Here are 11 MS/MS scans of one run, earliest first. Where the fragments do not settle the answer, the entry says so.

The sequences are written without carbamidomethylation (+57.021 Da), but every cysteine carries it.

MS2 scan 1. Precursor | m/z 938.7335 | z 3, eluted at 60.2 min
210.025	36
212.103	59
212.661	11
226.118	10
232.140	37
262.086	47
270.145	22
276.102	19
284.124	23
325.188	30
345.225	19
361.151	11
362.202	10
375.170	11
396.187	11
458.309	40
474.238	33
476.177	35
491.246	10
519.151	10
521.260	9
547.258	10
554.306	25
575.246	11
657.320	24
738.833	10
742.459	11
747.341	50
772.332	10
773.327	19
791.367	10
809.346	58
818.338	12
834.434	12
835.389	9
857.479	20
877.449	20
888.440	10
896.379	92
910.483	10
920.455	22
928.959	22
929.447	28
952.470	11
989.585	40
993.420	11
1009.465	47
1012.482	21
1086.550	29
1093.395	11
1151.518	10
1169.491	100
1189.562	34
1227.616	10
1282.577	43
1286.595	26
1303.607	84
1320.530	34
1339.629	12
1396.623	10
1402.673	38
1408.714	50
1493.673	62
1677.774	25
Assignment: TCVDVNECDLNPNICLSGTCENTK at M+1
ID confidence: probable
Fragment matches:
262.086: b_2
325.188: int LNP
361.151: b_3
362.202: y_3
474.238: int ICLS
476.177: b_4
491.246: y_4
519.151: int NECD
547.258: a_5
575.246: b_5
738.833: y_13-17(2+)
747.341: y_13(2+)
809.346: y_7
818.338: b_7
896.379: y_8
1009.465: y_9
1093.395: b_9
1169.491: y_10
1282.577: y_11
1320.530: b_11
1396.623: y_12
1493.673: y_13

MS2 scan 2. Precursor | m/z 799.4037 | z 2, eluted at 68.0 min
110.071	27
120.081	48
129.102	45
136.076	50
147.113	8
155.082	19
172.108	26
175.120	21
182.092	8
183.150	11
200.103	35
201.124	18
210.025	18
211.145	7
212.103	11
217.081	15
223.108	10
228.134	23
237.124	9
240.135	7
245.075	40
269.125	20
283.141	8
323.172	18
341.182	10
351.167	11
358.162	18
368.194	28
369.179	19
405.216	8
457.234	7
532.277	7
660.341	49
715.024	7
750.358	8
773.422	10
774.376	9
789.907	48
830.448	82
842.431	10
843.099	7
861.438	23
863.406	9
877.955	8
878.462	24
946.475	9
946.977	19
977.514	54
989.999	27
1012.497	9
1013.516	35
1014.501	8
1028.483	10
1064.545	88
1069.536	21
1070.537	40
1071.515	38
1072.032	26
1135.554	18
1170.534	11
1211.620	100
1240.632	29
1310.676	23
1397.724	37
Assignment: QASVFSFGLGAQAASR at M+1
ID confidence: probable
Fragment matches:
120.081: imm F
172.108: a_2
175.120: y_1
182.092: b_2-18
200.103: b_2
228.134: int GLG
269.125: b_3-18
368.194: b_4-18
369.179: b_4-17
405.216: int ASVF
532.277: y_5
660.341: y_7
750.358: b_7-17
773.422: y_8
789.907: parent-18(2+)
830.448: y_9
977.514: y_10
1064.545: y_11
1211.620: y_12
1310.676: y_13
1397.724: y_14

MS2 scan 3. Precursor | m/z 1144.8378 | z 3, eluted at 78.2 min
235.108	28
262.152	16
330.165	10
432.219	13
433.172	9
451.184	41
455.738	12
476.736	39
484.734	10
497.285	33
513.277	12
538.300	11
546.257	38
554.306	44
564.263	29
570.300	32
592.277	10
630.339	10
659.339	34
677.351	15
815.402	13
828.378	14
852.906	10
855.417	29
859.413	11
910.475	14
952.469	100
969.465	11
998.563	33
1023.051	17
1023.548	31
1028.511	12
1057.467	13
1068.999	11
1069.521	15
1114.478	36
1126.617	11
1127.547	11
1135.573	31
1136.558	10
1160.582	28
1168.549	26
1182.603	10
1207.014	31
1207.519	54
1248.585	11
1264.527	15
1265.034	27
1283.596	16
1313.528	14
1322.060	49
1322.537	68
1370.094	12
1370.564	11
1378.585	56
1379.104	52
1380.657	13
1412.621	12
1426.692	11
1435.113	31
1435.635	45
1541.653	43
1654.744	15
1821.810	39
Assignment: SFTDLLLDDGQDN[+0.9840]NTQIEEDTDHNYYISR
ID confidence: uncertain
Alternative assignments: SFTDLLLDDGQDNN[+0.9840]TQIEEDTDHNYYISR [outside chance]; SFTDLLLDDGQDNNTQ[+0.9840]IEEDTDHNYYISR [outside chance]
Localization is not certain.
Fragment matches for the first candidate:
235.108: b_2
262.152: y_2
330.165: int TDL
433.172: b_4-18
451.184: b_4
476.736: y_7(2+)
538.300: y_4
546.257: b_5-18
564.263: b_5
659.339: b_6-18
677.351: b_6
815.402: y_6
952.469: y_7
1114.478: y_18(2+)
1168.549: y_9
1207.014: y_20(2+)
1207.519: y_20(2+) isotope
1264.527: y_21(2+)
1265.034: y_21(2+) isotope
1313.528: y_22-17(2+)
1322.060: y_22(2+)
1370.094: y_23-17(2+)
1378.585: y_23(2+)
1412.621: y_11
1435.113: y_24(2+)
1435.635: b_13
1541.653: y_12
1654.744: y_13

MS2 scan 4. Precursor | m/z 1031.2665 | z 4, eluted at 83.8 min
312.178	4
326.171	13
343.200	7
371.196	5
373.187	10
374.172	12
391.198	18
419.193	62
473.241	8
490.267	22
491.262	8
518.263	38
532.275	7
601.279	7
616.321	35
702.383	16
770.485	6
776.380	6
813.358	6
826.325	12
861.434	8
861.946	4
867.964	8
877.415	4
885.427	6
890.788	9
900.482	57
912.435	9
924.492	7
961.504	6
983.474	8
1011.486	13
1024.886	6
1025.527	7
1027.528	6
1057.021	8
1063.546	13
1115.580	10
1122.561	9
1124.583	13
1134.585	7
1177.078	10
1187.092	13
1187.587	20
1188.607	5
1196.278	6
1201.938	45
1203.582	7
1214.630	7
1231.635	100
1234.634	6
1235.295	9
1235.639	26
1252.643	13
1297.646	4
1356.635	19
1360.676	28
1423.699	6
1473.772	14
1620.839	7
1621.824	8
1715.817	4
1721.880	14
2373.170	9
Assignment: GDVFVPMESRPDVVLQGNQMSITFLEPAYPTPGHVHR at M+1
ID confidence: uncertain
Alternative assignments: GDVFVPMESRPDVVLQGN[+0.9840]QMSITFLEPAYPTPGHVHR [outside chance]; GDVFVPMESRPDVVLQGNQ[+0.9840]MSITFLEPAYPTPGHVHR [outside chance]
Fragment matches for the first candidate:
312.178: y_2
373.187: int ESR
391.198: a_4
419.193: b_4
490.267: a_5
518.263: b_5
532.275: y_9(2+)
601.279: int PMESR
616.321: y_11(2+)
702.383: y_6
861.434: y_15(2+)
900.482: y_8
961.504: y_17(2+)
1063.546: y_9
1134.585: y_10
1201.938: y_32(3+)
1231.635: y_11
1360.676: y_12
1473.772: y_13
1620.839: y_14
1721.880: y_15

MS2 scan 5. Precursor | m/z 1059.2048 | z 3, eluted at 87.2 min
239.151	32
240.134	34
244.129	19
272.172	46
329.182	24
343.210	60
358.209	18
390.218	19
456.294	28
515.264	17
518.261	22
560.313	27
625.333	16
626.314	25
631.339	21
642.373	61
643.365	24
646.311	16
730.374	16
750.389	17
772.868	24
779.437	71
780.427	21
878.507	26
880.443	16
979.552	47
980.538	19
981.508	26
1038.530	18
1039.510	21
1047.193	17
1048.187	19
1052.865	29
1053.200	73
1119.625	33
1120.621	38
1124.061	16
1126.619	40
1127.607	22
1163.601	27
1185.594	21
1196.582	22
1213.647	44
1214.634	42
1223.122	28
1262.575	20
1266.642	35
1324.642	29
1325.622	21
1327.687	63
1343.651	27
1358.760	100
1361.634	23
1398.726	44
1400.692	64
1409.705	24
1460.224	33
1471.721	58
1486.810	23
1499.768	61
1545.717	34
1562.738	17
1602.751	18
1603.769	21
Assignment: QKTGLDSPTGIDFSDITANSFTVHWIAPR at M+1
ID confidence: probable
Fragment matches:
239.151: b_2-18
240.134: b_2-17
272.172: y_2
343.210: y_3
358.209: b_3
390.218: y_6(2+)
456.294: y_4
625.333: b_6-18
626.314: b_6-17
642.373: y_5
730.374: b_7
750.389: y_13(2+)
772.868: b_15-18(2+)
779.437: y_6
878.507: y_7
979.552: y_8
981.508: y_17(2+)
1052.865: parent-18(3+)
1053.200: parent-17(3+)
1124.061: y_20(2+)
1126.619: y_9
1196.582: b_12-17
1213.647: y_10
1223.122: y_22(2+)
1266.642: y_23(2+)
1327.687: y_11
1343.651: b_13-17
1398.726: y_12
1400.692: y_26-17(2+)
1499.768: y_13
1545.717: b_15-17
1562.738: b_15

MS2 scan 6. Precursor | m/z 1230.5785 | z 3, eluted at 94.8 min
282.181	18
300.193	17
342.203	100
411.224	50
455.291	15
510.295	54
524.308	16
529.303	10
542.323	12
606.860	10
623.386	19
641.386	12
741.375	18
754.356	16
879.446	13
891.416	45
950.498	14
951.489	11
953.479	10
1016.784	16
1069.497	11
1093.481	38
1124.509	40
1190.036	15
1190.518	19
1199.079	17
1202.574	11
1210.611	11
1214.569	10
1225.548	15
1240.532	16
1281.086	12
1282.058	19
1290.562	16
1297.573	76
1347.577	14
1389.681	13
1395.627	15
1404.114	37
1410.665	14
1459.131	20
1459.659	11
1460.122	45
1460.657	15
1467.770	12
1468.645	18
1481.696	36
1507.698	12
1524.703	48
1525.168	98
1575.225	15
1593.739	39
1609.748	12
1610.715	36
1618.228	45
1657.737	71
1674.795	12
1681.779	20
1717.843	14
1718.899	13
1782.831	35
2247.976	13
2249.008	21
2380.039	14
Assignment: LEVISVLQ[+0.9840]NDQAMGGSTYTAEALGFSDHMFTEAR
ID confidence: favoured
Alternative assignments: LEVISVLQNDQ[+0.9840]AMGGSTYTAEALGFSDHMFTEAR [outside chance]; LEVISVLQNDQAMGGSTYTAEALGFSDHMFTEAR at M+1 [outside chance]; LEVISVLQN[+0.9840]DQAMGGSTYTAEALGFSDHMFTEAR [outside chance]
Fragment matches for the first candidate:
282.181: int VIS-18
300.193: int VIS
342.203: b_3
455.291: b_4
524.308: b_5-18
542.323: b_5
623.386: b_6-18
641.386: b_6
754.356: y_6
891.416: y_7
1093.481: y_9
1124.509: y_21(2+)
1190.036: y_22(2+)
1225.548: y_23(2+)
1240.532: y_10
1281.086: y_24-17(2+)
1297.573: y_11
1395.627: y_26-17(2+)
1404.114: y_26(2+)
1410.665: y_12
1459.659: b_28-18(2+)
1460.122: y_27-17(2+)
1468.645: y_27(2+)
1481.696: y_13
1525.168: y_28(2+)
1593.739: y_14-17
1610.715: y_14
1618.228: y_30(2+)
1674.795: y_31(2+)
1681.779: y_15
1782.831: y_16
2247.976: y_21

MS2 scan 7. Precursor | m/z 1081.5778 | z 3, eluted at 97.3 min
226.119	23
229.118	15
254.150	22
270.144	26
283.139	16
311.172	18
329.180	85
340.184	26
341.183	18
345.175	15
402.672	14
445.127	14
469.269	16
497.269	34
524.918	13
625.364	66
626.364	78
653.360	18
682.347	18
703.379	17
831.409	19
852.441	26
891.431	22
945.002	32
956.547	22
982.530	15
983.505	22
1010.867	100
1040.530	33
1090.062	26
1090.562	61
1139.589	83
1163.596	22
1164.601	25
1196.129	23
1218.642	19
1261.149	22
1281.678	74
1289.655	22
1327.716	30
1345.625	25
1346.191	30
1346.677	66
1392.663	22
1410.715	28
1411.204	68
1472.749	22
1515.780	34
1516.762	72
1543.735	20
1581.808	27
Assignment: IVPLENGEIVVSLVNGRPGAMN[+0.9840]FSYSPLLR
ID confidence: uncertain
Alternative assignments: IVPLENGEIVVSLVN[+0.9840]GRPGAMNFSYSPLLR [uncertain]
Localization is not certain.
Fragment matches for the first candidate:
852.441: b_8
982.530: y_8
1040.530: y_19(2+)
1090.062: y_20(2+)
1090.562: y_20(2+) isotope
1139.589: y_21(2+)
1196.129: y_22(2+)
1346.191: y_25(2+)
1410.715: y_26(2+)
1515.780: y_28(2+)

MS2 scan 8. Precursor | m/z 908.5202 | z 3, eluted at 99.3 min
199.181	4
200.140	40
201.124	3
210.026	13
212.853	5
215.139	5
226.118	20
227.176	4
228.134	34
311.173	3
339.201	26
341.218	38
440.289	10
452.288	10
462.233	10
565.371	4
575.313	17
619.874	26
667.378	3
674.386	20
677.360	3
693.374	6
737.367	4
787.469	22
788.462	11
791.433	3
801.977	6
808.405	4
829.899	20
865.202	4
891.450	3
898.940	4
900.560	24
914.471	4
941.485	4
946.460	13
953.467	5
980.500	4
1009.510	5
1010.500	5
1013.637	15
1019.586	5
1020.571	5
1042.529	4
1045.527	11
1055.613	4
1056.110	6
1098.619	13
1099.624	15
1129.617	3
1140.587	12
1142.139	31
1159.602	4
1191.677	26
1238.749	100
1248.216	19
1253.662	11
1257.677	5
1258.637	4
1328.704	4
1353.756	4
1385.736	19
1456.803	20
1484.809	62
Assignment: NILVSSAGSRITEGVPQLLIVLTADR at M+1
ID confidence: probable
Fragment matches:
199.181: int IL-28
200.140: a_2
215.139: int IT
226.118: int PQ
227.176: int IL
228.134: b_2
339.201: int PQL
341.218: b_3
440.289: b_4
452.288: int PQLL
462.233: y_4
565.371: int PQLLI
575.313: y_5
619.874: y_11(2+)
667.378: b_7-18
674.386: y_6
693.374: b_14(2+)
787.469: y_7
791.433: b_16(2+)
900.560: y_8
1013.637: y_9
1019.586: y_19(2+)
1098.619: b_11
1099.624: b_11 isotope
1142.139: y_22(2+)
1191.677: y_23(2+)
1238.749: y_11
1248.216: y_24(2+)
1328.704: b_13
1385.736: b_14
1484.809: b_15

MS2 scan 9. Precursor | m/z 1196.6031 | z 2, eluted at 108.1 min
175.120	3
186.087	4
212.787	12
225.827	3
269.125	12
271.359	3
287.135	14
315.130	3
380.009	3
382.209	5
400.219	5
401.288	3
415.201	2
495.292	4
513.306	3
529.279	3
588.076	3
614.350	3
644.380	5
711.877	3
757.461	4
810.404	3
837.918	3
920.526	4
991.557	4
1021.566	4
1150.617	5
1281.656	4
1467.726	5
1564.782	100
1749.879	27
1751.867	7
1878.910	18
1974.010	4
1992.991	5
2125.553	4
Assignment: GQTLLEGQPWMETYLQDILR at M+1
ID confidence: probable
Fragment matches:
175.120: y_1
186.087: b_2
269.125: b_3-18
287.135: b_3
315.130: int EGQ
382.209: b_4-18
400.219: b_4
401.288: y_3
495.292: b_5-18
513.306: b_5
644.380: y_5
757.461: y_6
810.404: b_8-17
837.918: y_13-18(2+)
920.526: y_7
1021.566: y_8
1150.617: y_9
1281.656: y_10
1467.726: y_11
1564.782: y_12
1749.879: y_14
1878.910: y_15
1974.010: y_16-18

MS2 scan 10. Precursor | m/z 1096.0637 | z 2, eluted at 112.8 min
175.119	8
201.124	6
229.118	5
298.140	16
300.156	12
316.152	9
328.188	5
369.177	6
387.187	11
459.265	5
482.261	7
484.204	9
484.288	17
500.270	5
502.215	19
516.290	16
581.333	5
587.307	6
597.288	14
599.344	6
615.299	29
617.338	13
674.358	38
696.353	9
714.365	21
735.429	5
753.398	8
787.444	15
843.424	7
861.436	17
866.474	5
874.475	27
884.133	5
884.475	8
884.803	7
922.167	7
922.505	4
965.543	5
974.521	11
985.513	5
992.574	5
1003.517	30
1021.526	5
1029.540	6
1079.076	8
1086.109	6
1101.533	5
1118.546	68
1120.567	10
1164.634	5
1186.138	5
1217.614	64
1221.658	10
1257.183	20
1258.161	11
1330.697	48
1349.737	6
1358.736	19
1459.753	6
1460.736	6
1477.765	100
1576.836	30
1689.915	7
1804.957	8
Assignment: DSLADLVFLVDESLGTGGNLR
ID confidence: secure
Fragment matches:
175.119: y_1
201.124: int SL
229.118: int DL
298.140: b_3-18
300.156: int LAD
316.152: b_3
328.188: int DLV
369.177: b_4-18
387.187: b_4
459.265: y_4
484.204: b_5-18
502.215: b_5
516.290: y_5
587.307: a_6
597.288: b_6-18
615.299: b_6
617.338: y_6
674.358: y_7
696.353: b_7-18
714.365: b_7
787.444: y_8
843.424: b_8-18
861.436: b_8
874.475: y_9
974.521: b_9
985.513: y_10-18
1003.517: y_10
1029.540: y_20-18(2+)
1118.546: y_11
1217.614: y_12
1330.697: y_13
1459.753: y_14-18
1460.736: y_14-17
1477.765: y_14
1576.836: y_15
1689.915: y_16
1804.957: y_17

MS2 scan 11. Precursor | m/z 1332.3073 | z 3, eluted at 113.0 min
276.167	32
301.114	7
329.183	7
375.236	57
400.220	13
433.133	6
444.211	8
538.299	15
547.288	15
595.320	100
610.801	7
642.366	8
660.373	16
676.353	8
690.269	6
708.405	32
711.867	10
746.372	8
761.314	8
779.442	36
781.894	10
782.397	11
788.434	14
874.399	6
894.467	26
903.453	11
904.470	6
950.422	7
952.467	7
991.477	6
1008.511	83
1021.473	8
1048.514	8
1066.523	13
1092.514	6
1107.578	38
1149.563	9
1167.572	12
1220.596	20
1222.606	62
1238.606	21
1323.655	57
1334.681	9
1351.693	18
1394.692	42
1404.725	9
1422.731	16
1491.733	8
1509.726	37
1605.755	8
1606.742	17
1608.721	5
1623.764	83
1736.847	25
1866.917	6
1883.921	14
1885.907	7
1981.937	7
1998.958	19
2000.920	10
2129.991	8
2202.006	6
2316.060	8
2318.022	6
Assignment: ASLQFLQN[+0.9840]YTALASAVDAMDFINDATDVNDALGYVTR
ID confidence: probable
Fragment matches:
276.167: y_2
301.114: int NDA
329.183: int SLQ
375.236: y_3
400.220: b_4
538.299: y_4
547.288: b_5
595.320: y_5
642.366: b_6-18
660.373: b_6
708.405: y_6
779.442: y_7
788.434: b_7
894.467: y_8
903.453: b_8
991.477: y_9-17
1008.511: y_9
1048.514: b_9-18
1066.523: b_9
1107.578: y_10
1149.563: b_10-18
1167.572: b_10
1220.596: b_11-18
1222.606: y_11
1238.606: b_11
1323.655: y_12
1351.693: b_12
1394.692: y_13
1404.725: b_13-18
1422.731: b_13
1509.726: y_14
1605.755: y_15-18
1606.742: y_15-17
1623.764: y_15
1736.847: y_16
1883.921: y_17
1998.958: y_18
2129.991: y_19
2316.060: y_21

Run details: The sample analysed here came from Homo sapiens. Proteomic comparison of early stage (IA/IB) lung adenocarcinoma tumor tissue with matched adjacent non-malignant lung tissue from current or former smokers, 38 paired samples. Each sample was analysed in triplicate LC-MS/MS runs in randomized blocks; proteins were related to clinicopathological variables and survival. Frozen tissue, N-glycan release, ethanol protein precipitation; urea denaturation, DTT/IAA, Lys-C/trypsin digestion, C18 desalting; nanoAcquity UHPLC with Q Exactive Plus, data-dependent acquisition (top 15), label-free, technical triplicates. Proteolysis was carried out with trypsin. Spectra were acquired by HCD fragmentation.